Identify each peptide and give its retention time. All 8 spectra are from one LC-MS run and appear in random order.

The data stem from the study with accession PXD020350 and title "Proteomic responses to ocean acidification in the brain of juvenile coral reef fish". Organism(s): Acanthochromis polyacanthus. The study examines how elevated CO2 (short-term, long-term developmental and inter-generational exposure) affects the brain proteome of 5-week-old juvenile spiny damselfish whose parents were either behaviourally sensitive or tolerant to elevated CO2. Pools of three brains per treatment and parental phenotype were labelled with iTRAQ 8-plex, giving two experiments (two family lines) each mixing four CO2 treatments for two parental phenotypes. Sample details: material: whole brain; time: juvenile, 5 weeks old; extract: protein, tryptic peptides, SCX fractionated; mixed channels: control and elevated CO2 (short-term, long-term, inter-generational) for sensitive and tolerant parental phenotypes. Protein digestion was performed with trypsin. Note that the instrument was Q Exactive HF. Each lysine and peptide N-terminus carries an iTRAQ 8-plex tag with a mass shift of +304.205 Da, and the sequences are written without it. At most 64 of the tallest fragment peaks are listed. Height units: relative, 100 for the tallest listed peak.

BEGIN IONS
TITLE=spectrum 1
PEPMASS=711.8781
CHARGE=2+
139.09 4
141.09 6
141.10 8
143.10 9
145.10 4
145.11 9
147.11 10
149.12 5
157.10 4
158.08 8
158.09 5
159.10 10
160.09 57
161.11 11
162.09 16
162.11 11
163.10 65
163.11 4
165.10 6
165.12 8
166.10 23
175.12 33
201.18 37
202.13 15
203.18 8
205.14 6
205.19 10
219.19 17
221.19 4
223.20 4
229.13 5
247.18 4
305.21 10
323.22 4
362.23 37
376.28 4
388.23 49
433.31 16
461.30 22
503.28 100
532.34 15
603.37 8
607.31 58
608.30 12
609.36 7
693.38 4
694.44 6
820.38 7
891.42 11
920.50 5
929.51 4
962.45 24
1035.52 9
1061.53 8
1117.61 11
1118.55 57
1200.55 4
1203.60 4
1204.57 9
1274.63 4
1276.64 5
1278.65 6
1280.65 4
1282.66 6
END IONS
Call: GVAATTDDAAAR
Chance of being right: 99%
Peak identities:
388.23 y4
362.23 b1
175.12 y1
962.45 y10
461.30 b2
433.31 a2
532.34 b3
891.42 y9
305.21 intact tag
1035.52 b8
603.37 b4
1061.53 y11
820.38 y8
229.13 y2-NH3
920.50 b7
158.09 y1-NH3
RT (min): 11.4

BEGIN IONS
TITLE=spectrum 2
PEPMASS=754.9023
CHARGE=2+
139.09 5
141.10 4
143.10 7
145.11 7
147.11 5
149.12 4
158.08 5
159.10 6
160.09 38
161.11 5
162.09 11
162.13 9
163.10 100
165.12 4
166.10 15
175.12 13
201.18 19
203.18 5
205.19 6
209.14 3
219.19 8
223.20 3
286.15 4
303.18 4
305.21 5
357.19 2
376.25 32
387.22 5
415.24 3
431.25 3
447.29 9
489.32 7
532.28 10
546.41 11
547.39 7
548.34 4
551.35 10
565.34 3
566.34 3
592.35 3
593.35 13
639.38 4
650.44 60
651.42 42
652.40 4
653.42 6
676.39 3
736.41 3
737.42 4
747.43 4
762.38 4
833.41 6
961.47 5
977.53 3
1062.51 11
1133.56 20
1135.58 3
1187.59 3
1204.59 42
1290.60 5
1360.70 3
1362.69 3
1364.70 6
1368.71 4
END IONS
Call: AATQATETQQR
Chance of being right: 99%
Peak identities:
376.25 b1
1133.56 y10
175.12 y1
1062.51 y9
532.28 y4
447.29 b2
833.41 y7
961.47 y8
762.38 y6
747.43 b5
286.15 y2-NH3
303.18 y2
548.34 b3
977.53 b7
676.39 b4
RT (min): 7.8

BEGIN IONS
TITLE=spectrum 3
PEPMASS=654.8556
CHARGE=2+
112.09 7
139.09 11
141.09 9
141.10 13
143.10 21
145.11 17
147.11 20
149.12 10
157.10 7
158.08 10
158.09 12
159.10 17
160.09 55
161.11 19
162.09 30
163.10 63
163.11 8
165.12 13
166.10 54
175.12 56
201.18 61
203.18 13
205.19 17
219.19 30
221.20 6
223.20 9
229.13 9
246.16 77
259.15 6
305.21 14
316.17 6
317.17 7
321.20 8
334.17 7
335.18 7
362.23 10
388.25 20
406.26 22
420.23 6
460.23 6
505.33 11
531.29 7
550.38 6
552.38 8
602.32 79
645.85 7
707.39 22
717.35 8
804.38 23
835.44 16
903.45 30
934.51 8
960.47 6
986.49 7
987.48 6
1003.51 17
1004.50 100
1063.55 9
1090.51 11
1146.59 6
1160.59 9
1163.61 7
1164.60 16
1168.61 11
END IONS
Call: TVSDAGVEAR
Chance of being right: 99%
Peak identities:
602.32 y6
246.16 y2
175.12 y1
903.45 y9
804.38 y8
406.26 b1
707.39 b4
835.44 b6
305.21 intact tag
158.09 y1-NH3
505.33 b2
1063.55 b8
229.13 y2-NH3
934.51 b7
717.35 y7
112.09 R-NH3 immonium
531.29 y5
645.85 prec-H2O^2
RT (min): 12.2

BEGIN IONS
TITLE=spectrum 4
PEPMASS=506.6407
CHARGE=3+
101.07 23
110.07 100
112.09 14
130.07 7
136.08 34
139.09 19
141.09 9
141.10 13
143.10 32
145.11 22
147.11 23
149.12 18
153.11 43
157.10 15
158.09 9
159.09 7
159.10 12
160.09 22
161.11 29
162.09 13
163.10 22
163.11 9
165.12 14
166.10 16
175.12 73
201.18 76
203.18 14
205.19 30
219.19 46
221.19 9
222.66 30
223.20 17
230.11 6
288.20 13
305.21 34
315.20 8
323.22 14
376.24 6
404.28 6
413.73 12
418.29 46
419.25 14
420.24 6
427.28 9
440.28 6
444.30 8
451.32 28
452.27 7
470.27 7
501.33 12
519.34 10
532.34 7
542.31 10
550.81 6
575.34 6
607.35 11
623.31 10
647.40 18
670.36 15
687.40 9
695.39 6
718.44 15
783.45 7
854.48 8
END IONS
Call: LTQALQDLRR
Chance of being right: 99%
Peak identities:
175.12 y1
418.29 b1
305.21 intact tag
222.66 y3^2
101.07 Q immonium
647.40 b3
718.44 b4
670.36 y5-NH3
112.09 R-NH3 immonium
501.33 b2-H2O
542.31 y4-NH3
519.34 b2
158.09 y1-NH3
427.28 y3-NH3
444.30 y3
854.48 y7-NH3
783.45 y6-NH3
550.81 y9^2
RT (min): 25.2

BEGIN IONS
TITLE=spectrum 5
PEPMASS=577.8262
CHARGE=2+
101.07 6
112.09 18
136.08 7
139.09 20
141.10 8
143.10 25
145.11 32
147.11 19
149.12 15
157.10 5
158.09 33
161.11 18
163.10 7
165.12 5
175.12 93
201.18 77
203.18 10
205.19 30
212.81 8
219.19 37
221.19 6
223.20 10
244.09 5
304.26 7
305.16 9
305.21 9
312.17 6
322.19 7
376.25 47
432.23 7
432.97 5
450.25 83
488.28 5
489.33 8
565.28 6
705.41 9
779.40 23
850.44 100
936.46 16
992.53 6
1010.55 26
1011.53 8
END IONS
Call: ALTDQFR
Chance of being right: 99%
Peak identities:
175.12 y1
450.25 y3
376.25 b1
158.09 y1-NH3
779.40 y6
112.09 R-NH3 immonium
305.21 intact tag
305.16 y2-NH3
705.41 b4
489.33 b2
432.23 y3-H2O
322.19 y2
101.07 Q immonium
565.28 y4
RT (min): 19.0

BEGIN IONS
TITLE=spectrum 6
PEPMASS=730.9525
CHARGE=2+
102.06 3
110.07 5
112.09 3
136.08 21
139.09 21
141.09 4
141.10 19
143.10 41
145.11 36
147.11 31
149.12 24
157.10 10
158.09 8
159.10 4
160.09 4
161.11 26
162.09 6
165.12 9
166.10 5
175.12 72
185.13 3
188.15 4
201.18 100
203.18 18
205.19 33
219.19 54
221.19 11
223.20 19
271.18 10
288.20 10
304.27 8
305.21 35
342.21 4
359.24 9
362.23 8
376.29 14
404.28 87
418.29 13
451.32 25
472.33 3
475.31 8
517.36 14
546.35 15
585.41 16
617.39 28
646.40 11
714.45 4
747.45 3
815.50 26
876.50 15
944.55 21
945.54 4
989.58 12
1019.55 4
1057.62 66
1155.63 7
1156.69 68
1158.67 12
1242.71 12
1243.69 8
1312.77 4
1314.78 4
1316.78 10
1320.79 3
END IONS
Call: VLETELIALR
Chance of being right: 99%
Peak identities:
404.28 b1
175.12 y1
1057.62 y9
305.21 intact tag
815.50 y7
944.55 y8
585.41 y5
876.50 b5
517.36 b2
376.29 a1
989.58 b6
646.40 b3
288.20 y2
271.18 y2-NH3
359.24 y3
158.09 y1-NH3
714.45 y6
342.21 y3-NH3
112.09 R-NH3 immonium
472.33 y4
102.06 E immonium
747.45 b4
RT (min): 34.2

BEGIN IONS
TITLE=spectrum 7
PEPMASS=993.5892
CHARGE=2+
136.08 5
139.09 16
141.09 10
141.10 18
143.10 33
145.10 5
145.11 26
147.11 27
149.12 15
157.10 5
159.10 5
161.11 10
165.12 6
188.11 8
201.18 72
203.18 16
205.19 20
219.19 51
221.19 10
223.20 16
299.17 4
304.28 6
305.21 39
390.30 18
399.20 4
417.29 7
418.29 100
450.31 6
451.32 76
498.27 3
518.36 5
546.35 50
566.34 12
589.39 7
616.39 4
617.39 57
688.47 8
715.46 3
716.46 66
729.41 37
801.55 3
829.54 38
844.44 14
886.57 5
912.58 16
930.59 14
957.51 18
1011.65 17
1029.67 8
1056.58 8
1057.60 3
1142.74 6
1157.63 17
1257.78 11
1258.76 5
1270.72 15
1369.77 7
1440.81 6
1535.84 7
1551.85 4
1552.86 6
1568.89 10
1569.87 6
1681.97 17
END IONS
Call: IQAVITVLDYDK
Chance of being right: 99%
Peak identities:
418.29 b1
451.32 y1
716.46 b4
617.39 b3
546.35 b2
305.21 intact tag
829.54 b5
729.41 y3
957.51 y5
390.30 a1
1157.63 y7
1011.65 b7-H2O
912.58 b6-H2O
1270.72 y8
930.59 b6
844.44 y4
566.34 y2
1257.78 b9
1568.89 y11
1029.67 b7
688.47 a4
1056.58 y6
589.39 a3
1369.77 y9
1535.84 b11
1440.81 y10
1142.74 b8
1552.86 y11-NH3+i
518.36 a2
136.08 Y immonium
1551.85 y11-NH3
299.17 internal QAV
801.55 a5
RT (min): 40.6

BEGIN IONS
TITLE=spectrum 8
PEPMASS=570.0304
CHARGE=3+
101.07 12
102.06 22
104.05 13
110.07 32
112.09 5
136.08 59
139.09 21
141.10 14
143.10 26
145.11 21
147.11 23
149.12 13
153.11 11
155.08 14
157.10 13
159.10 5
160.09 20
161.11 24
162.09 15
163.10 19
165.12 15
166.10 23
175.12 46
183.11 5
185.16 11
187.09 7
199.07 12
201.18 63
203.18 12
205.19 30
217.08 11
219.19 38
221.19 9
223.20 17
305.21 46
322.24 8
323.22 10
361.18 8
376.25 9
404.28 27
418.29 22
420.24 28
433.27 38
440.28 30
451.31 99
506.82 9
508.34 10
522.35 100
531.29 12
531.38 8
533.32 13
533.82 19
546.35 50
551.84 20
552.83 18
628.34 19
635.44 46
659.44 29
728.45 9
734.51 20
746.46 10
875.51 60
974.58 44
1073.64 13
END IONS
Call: QLISEVVLAK
Chance of being right: 99%
Peak identities:
522.35 y2
451.31 y1
875.51 b5
546.35 b2
305.21 intact tag
635.44 y3
974.58 b6
433.27 b1
659.44 b3
102.06 E immonium
734.51 y4
1073.64 b7
101.07 Q immonium
746.46 b4
728.45 b4-H2O
RT (min): 29.7